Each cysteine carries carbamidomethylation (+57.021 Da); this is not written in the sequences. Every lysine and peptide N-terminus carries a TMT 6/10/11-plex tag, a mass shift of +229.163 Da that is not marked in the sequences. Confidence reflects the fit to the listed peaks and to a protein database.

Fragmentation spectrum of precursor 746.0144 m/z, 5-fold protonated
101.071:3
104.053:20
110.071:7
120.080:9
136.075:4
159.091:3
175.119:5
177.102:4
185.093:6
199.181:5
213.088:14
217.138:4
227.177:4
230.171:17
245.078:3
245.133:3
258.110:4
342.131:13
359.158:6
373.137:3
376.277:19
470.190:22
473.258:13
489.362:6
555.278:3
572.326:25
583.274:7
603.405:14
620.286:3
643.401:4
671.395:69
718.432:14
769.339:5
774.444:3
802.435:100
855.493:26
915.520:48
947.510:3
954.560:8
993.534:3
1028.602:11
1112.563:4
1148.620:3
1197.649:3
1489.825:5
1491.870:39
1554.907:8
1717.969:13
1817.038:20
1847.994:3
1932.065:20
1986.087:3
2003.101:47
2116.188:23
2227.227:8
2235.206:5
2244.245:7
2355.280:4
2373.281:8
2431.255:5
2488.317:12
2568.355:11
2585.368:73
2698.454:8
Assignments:
m/z 101.07: imm(Q)
m/z 104.05: imm(M)
m/z 110.07: imm(H)
m/z 136.08: imm(Y)
m/z 185.09: internal PD-28
m/z 199.18: internal IL-28
m/z 213.09: internal PD
m/z 217.14: internal MI-28
m/z 227.18: internal IL
m/z 230.17: intact tag
m/z 245.08: internal DE
m/z 245.13: internal MI
m/z 258.11: internal EQ
m/z 342.13: internal PDE
m/z 373.14: internal DEQ
m/z 376.28: y1
m/z 470.19: internal PDEQ
m/z 473.26: b3
m/z 489.36: y2
m/z 572.33: b4
m/z 583.27: internal PDEQI
m/z 603.41: y3
m/z 643.40: a5
m/z 671.40: b5
m/z 718.43: y4
m/z 774.44: a6
m/z 802.44: b6
m/z 855.49: y5
m/z 915.52: b7
m/z 954.56: y6
m/z 993.53: y13-17(2+)
m/z 1028.60: b8
m/z 1197.65: y8
m/z 1554.91: y9
m/z 1717.97: y10
m/z 1817.04: y11
m/z 1932.07: y12
m/z 1986.09: y13-17
m/z 2003.10: y13
m/z 2116.19: y14
m/z 2227.23: y15-17
m/z 2244.25: y15
m/z 2355.28: y16-18
m/z 2373.28: y16
m/z 2488.32: y17
m/z 2568.36: y18-17
m/z 2585.37: y18
m/z 2698.45: y19
Call: GADVVMILLPDEQIADVYKNEVHDNIK - very high
Mods: only the fixed ones
Precursor mass error: +1.0 ppm
Matched intensity: 88%
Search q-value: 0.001
Taxon: Cupriavidus necator
Residues whose order the peaks leave open: G1-D3, N20-E21

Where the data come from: The analysed material came from Cupriavidus necator H16. Recorded for this sample: strain: H16; material: cells. The sample was digested using trypsin. Data acquired on Q Exactive. Multiply charged fragments may be listed at their singly charged m/z, since the data were charge-deconvoluted.